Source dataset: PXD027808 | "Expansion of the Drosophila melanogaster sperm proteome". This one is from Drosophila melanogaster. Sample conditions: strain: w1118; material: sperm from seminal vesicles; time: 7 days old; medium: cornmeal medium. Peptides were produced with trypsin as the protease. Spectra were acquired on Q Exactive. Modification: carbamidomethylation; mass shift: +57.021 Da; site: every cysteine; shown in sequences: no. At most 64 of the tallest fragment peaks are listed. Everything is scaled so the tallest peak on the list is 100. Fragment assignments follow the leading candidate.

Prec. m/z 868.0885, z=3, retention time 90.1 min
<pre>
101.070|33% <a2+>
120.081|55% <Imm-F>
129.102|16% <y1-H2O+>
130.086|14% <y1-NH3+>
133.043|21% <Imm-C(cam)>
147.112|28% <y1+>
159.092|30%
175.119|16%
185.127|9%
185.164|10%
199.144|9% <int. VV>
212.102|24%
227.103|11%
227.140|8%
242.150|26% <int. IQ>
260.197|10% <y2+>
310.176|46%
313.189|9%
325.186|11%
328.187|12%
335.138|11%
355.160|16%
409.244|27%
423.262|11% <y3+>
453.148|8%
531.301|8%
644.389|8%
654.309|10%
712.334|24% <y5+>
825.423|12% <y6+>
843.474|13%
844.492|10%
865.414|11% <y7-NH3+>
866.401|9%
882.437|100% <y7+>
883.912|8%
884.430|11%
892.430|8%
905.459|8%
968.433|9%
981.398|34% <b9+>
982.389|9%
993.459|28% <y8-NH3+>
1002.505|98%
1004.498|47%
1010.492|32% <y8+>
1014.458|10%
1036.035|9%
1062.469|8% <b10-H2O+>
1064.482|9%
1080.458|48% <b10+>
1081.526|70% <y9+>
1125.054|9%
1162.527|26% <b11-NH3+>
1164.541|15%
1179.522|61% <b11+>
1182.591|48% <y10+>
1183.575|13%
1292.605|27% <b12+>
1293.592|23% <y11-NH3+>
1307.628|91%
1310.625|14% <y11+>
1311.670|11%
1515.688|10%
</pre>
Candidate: AGFDSM(ox)NELVVIQTAQGLCEYIK [99%]
Formula: C113H180N28O38S2 | Calculated monoisotopic mass: 2601.2455 Da | Mass error: -0.7 ppm | Bonds covered: 13 of 22 | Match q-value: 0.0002 | Source protein: AT28824p (Pgm2a, Q86NU8) | Position in protein: 95-117